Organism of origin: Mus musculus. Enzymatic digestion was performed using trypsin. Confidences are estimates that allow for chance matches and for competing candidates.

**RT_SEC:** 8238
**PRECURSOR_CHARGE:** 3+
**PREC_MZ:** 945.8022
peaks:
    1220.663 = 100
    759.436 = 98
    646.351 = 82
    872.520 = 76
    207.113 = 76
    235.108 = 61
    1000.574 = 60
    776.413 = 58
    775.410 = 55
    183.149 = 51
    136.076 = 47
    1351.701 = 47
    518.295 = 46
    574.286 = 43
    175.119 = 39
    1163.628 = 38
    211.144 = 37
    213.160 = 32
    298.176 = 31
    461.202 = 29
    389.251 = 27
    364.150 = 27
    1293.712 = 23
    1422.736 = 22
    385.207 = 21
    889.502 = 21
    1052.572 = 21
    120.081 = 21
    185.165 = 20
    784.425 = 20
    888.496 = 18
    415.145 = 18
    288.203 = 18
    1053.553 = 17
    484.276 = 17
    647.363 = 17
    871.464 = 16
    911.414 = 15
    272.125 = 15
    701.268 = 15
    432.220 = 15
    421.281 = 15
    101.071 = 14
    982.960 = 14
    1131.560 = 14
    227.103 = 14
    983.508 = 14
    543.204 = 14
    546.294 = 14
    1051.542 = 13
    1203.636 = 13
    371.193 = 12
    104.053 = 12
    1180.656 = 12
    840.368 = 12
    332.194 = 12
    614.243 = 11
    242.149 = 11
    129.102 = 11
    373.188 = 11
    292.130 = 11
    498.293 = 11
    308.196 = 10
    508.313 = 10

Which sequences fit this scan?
{"SFEPLPISPSDDQAMGYQLLQETIR": "firm"}

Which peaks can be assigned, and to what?
1220.66 = y_10, 759.44 = y_6, 646.35 = y_5, 872.52 = y_7, 207.11 = a_2, 235.11 = b_2, 1000.57 = y_8, 183.15 = int. PL-CO, 136.08 = immonium Y, 1351.70 = y_11, 518.30 = y_4, 574.29 = b_5, 175.12 = y_1, 211.14 = int. PL, 298.18 = int. PIS, 461.20 = b_4, 389.25 = y_3, 364.15 = b_3, 1422.74 = y_12, 385.21 = int. ISPS, 120.08 = immonium F, 784.43 = b_7, 415.15 = int. PSDD, 288.20 = y_2, 484.28 = int. LLQE, 871.46 = b_8, 272.13 = int. SPS, 421.28 = int. PLPI, 101.07 = immonium Q, 1131.56 = y_20++, 227.10 = int. EP, 543.20 = int. PSDDQ, 546.29 = a_5, 1203.64 = y_10-NH3, 371.19 = int. LQE, 104.05 = immonium M, 614.24 = int. PSDDQA, 242.15 = int. QL, 292.13 = int. YQ, 308.20 = int. PLP, 508.31 = int. PLPIS
Likely also present: VLIDGVLQYLPFQAAGGK, 2+, precursor 945.03. Ions: 213.16 = b_2, 332.19 = y_4, 498.29 = b_5, 775.41 = y_8, 888.50 = y_9